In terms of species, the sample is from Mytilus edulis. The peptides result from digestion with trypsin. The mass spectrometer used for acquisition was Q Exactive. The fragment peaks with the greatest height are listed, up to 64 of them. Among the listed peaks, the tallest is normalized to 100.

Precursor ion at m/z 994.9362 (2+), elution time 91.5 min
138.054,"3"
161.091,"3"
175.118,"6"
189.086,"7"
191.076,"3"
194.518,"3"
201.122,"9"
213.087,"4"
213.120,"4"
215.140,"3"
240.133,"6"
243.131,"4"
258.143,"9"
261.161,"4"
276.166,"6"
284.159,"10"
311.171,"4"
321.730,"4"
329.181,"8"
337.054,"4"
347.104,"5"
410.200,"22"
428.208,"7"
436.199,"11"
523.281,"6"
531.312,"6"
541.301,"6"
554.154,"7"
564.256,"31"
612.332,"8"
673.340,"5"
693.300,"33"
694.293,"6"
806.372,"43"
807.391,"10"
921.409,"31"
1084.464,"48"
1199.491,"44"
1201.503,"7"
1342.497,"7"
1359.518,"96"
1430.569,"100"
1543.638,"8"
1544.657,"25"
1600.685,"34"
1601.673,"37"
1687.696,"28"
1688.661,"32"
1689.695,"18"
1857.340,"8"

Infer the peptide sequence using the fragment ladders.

The 2+ precursor ion, m/z 994.9362, has neutral mass 1987.858 Da.

Reading from the C-terminal end, the y series starts at water plus a proton (19.018):
y1 175.118: +156.100 = R
y2 276.166: +101.048 = T
y3 436.199: +160.033 = C(+57.02)
y4 564.256: +128.057 = Q
y5 693.300: +129.044 = E
y6 806.372: +113.072 = L/I
y7 921.409: +115.037 = D
y8 1084.464: +163.055 = Y
y9 1199.491: +115.027 = D
y10 1359.518: +160.027 = C(+57.02)
y11 1430.569: +71.051 = A
y12 1543.638: +113.069 = L/I
y14 1687.696: +144.058 = possibly G + S (order not shown)
From the last y ion to the whole peptide (MH+): 301.17 = an unresolved gap

So far the sequence reads <gap 301.17><gap 144.058>LAC(+57.02)DYDLEQC(+57.02)TR, with masses in place of the unread parts. Each L may be isoleucine.

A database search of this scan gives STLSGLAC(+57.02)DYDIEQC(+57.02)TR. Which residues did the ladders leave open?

Gap 301.17 -> STL (301.164)
Gap 144.058 -> SG (144.053)
Peptide mass: 1987.862 Da (calculated).

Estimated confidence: firm
Matched peaks:
ion	m/z
a2	161.091
y1	175.118
b2	189.086
LS internal	201.122
TL internal	215.140
LSG-H2O internal	240.133
IE internal	243.131
LSG internal	258.143
y2	276.166
b3-H2O	284.159
SGLA internal	329.181
b5-H2O	428.208
y3	436.199
b6-H2O	541.301
C(+57.02)DYD internal	554.154
y4	564.256
b7-H2O	612.332
y5	693.300
y6	806.372
y7	921.409
y8	1084.464
y9	1199.491
y10-NH3	1342.497
y10	1359.518
y11	1430.569
y12	1543.638
y13	1600.685
y14	1687.696